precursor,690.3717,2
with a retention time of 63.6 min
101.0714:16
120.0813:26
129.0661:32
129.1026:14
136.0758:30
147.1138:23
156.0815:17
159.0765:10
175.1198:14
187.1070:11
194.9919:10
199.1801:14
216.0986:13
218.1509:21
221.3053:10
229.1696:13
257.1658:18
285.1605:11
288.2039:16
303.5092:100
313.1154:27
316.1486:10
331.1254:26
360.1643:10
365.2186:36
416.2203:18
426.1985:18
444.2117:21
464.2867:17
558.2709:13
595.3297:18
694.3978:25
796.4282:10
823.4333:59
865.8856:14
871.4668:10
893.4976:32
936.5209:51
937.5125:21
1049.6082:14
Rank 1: GASDLLEVMVFAK
Estimated confidence: secure, 99%
Monoisotopic mass: 1378.7166 Da
Precursor error: +8.8 ppm
Cleavages seen: 11 of 12
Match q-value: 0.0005
Protein: Phosphoenolpyruvate carboxylase (ppc, A0ABT6TCB8)
Position in protein: 507-519
Precursor neutral mass: 1378.729 Da
Stretches of unproven order: G1-A2
Interpreted peaks:
| m/z | ion |
|---|---|
| 147.1138 | y1 |
| 218.1509 | y2 |
| 365.2186 | y3 |
| 464.2867 | y4 |
| 595.3297 | y5 |
| 694.3978 | y6 |
| 823.4333 | y7 |
| 936.5209 | y8 |
| 1049.6082 | y9 |
| 129.0661 | b2 |
| 216.0986 | b3 |
| 331.1254 | b4 |
| 444.2117 | b5 |
| 129.1026 | y1-18 |
| 313.1154 | b4-18 |
| 426.1985 | b5-18 |
| 101.0714 | a2 |
| 159.0765 | internal AS |
| 316.1486 | internal SDL |
| 120.0813 | Imm-F |

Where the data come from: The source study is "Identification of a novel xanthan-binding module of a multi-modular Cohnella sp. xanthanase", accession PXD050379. This one is from Cohnella sp. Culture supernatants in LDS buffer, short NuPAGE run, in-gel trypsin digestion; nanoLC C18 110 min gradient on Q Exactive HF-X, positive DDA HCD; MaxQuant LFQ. Conditions of this sample: strain: 56 VKM B-36720; genome: JAZDQE000000000; material: culture supernatant (secretome); extract: in-gel tryptic digest. The enzyme used for digestion was trypsin. Fragmented by HCD.